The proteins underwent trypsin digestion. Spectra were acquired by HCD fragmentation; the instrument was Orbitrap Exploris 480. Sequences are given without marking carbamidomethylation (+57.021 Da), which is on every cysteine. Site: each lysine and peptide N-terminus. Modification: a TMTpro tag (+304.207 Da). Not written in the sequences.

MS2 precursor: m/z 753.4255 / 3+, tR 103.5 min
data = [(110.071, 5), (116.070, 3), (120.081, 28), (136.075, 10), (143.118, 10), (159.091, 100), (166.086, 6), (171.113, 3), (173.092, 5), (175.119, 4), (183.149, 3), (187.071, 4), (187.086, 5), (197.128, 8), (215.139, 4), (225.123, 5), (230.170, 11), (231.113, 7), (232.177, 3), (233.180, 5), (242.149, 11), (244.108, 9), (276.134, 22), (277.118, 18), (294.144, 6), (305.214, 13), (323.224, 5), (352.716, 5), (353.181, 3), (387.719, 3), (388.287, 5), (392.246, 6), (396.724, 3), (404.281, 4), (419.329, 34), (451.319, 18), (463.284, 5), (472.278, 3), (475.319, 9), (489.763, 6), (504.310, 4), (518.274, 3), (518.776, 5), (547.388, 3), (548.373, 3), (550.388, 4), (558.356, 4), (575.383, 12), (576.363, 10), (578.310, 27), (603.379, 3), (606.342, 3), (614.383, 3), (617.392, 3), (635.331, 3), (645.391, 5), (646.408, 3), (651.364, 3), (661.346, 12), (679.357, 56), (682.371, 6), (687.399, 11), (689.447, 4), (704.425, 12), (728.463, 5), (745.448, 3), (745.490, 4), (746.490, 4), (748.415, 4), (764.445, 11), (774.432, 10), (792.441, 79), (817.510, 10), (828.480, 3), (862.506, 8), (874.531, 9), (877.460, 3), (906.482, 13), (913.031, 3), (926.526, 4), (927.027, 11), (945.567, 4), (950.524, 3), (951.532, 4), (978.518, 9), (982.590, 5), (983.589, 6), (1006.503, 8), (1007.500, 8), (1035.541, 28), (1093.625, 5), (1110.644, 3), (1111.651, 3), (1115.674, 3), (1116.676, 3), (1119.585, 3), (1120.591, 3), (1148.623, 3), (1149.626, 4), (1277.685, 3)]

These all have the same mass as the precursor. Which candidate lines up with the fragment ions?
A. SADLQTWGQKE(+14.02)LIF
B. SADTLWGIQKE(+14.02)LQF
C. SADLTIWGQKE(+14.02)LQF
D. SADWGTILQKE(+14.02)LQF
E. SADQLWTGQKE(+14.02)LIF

The answer is B, SADTLWGIQKE(+14.02)LQF. The b and y ions that match come to 4 for A, 13 for B, 10 for C, 10 for D and 4 for E.

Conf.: fairly confident
Assignments:
166.086 y1
294.144 y2
982.590 y5
1110.644 y6
392.246 b1
463.284 b2
578.310 b3
679.357 b4
792.441 b5
978.518 b6
1035.541 b7
1148.623 b8
926.526 b11²⁺
276.134 y2-H2O
277.118 y2-NH3
1093.625 y6-NH3
661.346 b4-H2O
774.432 b5-H2O
651.364 a4
764.445 a5
950.524 a6
143.118 int. GI-CO
171.113 int. GI
187.071 int. AD
197.128 int. TL-H2O
215.139 int. TL
242.149 int. IQ
244.108 int. WG
548.373 int. KE(+14.02)-CO
558.356 int. KE(+14.02)-H2O
576.363 int. KE(+14.02)
689.447 int. KE(+14.02)L
704.425 int. QKE(+14.02)
817.510 int. IQKE(+14.02)
120.081 immonium F
159.091 immonium W
305.214 intact tag
951.532 a6 isotope
983.589 y5 isotope
1111.651 y6 isotope
1149.626 b8 isotope